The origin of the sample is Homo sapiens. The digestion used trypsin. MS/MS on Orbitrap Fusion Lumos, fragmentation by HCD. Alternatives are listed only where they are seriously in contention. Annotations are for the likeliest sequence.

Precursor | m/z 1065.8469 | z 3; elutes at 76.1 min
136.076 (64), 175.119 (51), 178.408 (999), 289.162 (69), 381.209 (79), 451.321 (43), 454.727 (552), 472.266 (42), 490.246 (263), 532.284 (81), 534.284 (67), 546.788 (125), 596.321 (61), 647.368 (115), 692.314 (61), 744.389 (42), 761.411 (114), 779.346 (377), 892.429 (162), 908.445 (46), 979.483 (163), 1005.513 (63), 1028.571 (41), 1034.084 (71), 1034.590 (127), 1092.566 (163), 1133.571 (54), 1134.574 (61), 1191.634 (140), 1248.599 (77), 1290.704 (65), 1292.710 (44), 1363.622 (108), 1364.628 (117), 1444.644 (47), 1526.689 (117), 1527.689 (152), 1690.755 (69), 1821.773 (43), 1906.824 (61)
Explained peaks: y1 at 175.12, y2 at 289.16, y5 at 532.28, y6 at 692.31, y7 at 779.35, y8 at 892.43, y9 at 1005.51, y10 at 1133.57, y11 at 1248.60, y12 at 1363.62, y13 at 1526.69, b2 at 534.28, b3 at 647.37, b4 at 761.41, b5 at 908.45, b6 at 979.48, b7 at 1092.57, b8 at 1191.63, b9 at 1290.70, b4-17 at 744.39, b7-64 at 1028.57, imm. Y at 136.08, y10 isotope at 1134.57, y12 isotope at 1364.63, y13 isotope at 1527.69
Call: [+304.2071]-DNINM[+15.9949]ALVVDTYYDDQLISC[+57.0215]GSVNR (very strong)
Mods: a TMTpro tag on the N-terminus, oxidation on M5 and carbamidomethylation on C20
Precursor error: +0.1 ppm
Explained intensity: 49%
Bond coverage: 19 of 24
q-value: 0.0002
From protein: Hepatocyte growth factor receptor (MET, P08581)
Residues: 114-138
Protein's organism: Homo sapiens